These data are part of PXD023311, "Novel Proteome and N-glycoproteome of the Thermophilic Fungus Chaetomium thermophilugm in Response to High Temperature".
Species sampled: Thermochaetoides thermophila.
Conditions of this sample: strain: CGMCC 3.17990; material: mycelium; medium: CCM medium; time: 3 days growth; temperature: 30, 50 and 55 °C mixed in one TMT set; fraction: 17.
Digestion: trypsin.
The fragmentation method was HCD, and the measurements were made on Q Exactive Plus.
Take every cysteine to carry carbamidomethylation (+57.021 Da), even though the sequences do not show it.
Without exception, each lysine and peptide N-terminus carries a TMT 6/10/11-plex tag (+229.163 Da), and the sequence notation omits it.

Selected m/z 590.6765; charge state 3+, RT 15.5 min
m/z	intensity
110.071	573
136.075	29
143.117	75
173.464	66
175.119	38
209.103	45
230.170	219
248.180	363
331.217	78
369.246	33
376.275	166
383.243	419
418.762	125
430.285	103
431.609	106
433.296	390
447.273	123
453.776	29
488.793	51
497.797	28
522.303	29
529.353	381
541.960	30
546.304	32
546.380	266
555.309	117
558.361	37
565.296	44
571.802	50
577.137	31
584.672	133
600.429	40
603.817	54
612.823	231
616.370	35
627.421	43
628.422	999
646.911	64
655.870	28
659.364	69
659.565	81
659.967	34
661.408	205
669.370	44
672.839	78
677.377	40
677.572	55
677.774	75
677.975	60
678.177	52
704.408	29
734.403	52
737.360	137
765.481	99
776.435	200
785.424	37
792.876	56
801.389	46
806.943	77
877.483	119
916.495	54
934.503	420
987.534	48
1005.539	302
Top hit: TVVVHAGTDDLGK (confidence 0.99)
PTMs: only the fixed ones | Formula: C72[13C]8H134N18[15N]2O24 | Monoisotopic mass: 1769.0089 Da | Mass error: -0.7 ppm | Bonds covered: 12 of 12 | Protein: Superoxide dismutase [Cu-Zn] (CTHT_0013440, G0S1F8) | Position in protein: 117-129 | Protein's organism: Chaetomium thermophilum
Interpreted peaks: imm. H = 110.071; HA internal = 209.103; cleaved tag = 230.170; b1 = 331.217; y1 = 376.275; b5 2+ = 383.243; b6 2+ = 418.762; b2 = 430.285; y2 = 433.296; b7 2+ = 447.273; b8-H2O 2+ = 488.793; b8 2+ = 497.797; b3 = 529.353; b9-H2O 2+ = 546.304; y3 = 546.380; b9 2+ = 555.309; y9 2+ = 571.802; prec-H2O 3+ = 584.672; a4 = 600.429; b10-H2O 2+ = 603.817; b10 2+ = 612.823; b4 = 628.422; y4 = 661.408; b11 2+ = 669.370; b5 = 765.481; y5 = 776.435; y6 = 877.483; y7-H2O = 916.495; y7 = 934.503; y8-H2O = 987.534; y8 = 1005.539